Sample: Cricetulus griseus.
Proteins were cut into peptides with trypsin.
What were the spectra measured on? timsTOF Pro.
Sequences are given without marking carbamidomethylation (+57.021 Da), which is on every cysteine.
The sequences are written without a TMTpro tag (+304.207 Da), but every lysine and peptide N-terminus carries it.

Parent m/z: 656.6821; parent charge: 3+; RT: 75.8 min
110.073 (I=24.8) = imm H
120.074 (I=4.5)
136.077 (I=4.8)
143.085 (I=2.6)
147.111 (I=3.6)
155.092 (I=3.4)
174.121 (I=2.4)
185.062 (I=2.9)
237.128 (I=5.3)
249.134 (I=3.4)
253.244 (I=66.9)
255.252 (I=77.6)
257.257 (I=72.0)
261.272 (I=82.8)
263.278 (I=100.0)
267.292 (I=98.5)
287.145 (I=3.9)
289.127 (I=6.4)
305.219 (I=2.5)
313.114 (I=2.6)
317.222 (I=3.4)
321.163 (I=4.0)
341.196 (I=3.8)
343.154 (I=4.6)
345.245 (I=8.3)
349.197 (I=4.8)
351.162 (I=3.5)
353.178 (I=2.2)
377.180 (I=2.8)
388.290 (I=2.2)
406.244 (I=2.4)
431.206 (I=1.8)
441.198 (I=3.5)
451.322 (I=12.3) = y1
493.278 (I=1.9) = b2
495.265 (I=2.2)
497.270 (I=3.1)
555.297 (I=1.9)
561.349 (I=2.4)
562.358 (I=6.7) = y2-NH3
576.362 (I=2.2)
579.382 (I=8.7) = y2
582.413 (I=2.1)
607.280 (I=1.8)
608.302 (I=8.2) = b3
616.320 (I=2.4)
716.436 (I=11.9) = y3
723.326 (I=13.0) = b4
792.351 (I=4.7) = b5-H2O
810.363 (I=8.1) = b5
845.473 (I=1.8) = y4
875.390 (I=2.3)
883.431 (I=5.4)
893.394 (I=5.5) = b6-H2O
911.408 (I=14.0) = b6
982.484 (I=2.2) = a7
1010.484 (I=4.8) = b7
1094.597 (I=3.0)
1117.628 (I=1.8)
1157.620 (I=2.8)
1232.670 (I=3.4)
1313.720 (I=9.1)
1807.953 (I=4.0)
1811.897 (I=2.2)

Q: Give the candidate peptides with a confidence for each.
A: {"GMDDSTVLEHQK": "99%"}